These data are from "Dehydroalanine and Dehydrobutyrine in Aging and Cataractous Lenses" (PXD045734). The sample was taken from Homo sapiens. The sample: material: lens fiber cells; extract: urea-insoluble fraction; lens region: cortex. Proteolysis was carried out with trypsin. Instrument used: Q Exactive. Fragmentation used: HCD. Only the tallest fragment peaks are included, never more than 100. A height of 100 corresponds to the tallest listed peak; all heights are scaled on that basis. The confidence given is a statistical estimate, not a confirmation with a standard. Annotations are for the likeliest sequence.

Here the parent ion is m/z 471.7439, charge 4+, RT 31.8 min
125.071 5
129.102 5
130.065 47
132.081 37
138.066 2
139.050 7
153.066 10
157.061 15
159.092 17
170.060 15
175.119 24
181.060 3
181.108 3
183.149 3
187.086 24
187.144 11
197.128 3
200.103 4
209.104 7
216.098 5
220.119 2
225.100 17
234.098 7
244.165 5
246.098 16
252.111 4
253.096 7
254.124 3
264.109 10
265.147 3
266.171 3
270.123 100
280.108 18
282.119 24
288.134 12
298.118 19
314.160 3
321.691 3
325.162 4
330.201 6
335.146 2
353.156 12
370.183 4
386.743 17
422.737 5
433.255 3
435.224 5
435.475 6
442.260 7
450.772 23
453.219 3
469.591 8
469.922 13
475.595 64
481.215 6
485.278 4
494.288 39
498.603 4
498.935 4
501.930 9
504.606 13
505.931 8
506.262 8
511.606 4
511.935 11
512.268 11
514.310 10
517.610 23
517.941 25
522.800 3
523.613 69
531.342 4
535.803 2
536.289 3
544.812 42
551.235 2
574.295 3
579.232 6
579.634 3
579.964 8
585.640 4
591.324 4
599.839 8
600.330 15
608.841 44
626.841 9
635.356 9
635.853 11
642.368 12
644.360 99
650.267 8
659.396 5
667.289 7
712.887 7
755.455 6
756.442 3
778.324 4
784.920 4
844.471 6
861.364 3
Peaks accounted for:
y1 +R: 175.119
y4++ +SIR: 266.171
y5 +Q: 659.396
y5++: 330.201
y6++ +I: 386.743
y7++ +Q: 450.772
y8++ +S: 494.288
y9++ +T: 544.812
y10++ +Q: 608.841
y11++ +A: 644.360
y12++ +H: 712.887
y12+++: 475.595
y13+++ +S: 504.606
y14++ +G: 784.920
y14+++: 523.613
y15+++ +W: 585.640
y4-NH3: 514.310
y5-NH3: 642.368
y5-NH3++: 321.691
y6-NH3: 755.455
y7-NH3++: 442.260
y8-H2O++: 485.278
y9-H2O++: 535.803
y10-H2O++: 599.839
y10-NH3++: 600.330
y11-H2O++: 635.356
y11-NH3++: 635.853
b2-H2O: 298.118
b5-H2O: 579.232
b6-H2O: 650.267
b7-H2O: 778.324
a2: 288.134
internal HA-CO: 181.108
internal AQ: 200.103
internal HA: 209.104
internal SQ: 216.098
internal SH: 225.100
internal GSH-H2O: 264.109
internal GSH: 282.119
internal GSHA: 353.156
imm. W: 159.092
Sequence: EWGSHAQTSQIQSIRR - confident, 99%
Formula: C79H126N28O26
Calculated mass: 1882.9398 Da
Precursor mass error: +3.5 ppm
Share of listed intensity explained: 55%
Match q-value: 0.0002
From protein: Beta-crystallin A3 (CRYBA1, P05813)
Measured neutral mass: 1882.946 Da
Order not shown by the fragments: S13-R15